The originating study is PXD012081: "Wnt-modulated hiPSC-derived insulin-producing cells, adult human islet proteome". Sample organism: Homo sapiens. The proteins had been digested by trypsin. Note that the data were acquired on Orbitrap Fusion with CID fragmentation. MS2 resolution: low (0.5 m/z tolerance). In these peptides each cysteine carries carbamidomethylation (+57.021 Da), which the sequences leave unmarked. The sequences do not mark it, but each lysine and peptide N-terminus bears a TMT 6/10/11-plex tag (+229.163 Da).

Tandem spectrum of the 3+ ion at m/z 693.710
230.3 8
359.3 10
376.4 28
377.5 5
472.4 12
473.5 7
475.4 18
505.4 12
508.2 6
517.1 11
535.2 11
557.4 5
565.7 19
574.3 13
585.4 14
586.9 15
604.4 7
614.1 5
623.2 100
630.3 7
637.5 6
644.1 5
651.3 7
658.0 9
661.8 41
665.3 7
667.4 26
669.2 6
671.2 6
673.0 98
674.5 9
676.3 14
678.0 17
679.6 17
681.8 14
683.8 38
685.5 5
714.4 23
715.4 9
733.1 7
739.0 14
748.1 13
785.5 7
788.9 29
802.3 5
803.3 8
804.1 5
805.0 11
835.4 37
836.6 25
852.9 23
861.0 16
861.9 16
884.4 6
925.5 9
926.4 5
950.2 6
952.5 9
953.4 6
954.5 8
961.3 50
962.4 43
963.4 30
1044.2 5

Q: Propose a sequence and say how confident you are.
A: {"ELIEGSRDDSSWVK": "confident, 99%"}

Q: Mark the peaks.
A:
m/z 359.3: b1
m/z 376.4: y1
m/z 377.5: y1 iso1
m/z 472.4: b2
m/z 475.4: y2
m/z 557.4: a3
m/z 565.7: b8++
m/z 585.4: b3
m/z 623.2: b9++
m/z 661.8: y3
m/z 674.5: y10-H2O++
m/z 683.8: y10++
m/z 714.4: b4
m/z 715.4: b4 iso1
m/z 739.0: y11-H2O++
m/z 748.1: y11++
m/z 803.3: b12++
m/z 835.4: y5
m/z 861.0: y13++

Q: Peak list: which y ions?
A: y1, y2, y3, y5, y10, y11 and y13.

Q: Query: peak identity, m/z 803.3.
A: Peak m/z 803.3 -> b12++: the first 12 residues (ELIEGSRDDSSW), charge 2+.

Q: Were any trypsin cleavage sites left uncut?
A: 1 skipped, after R7.

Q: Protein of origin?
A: Dystonin (DST, Q03001), residues 6880 to 6893.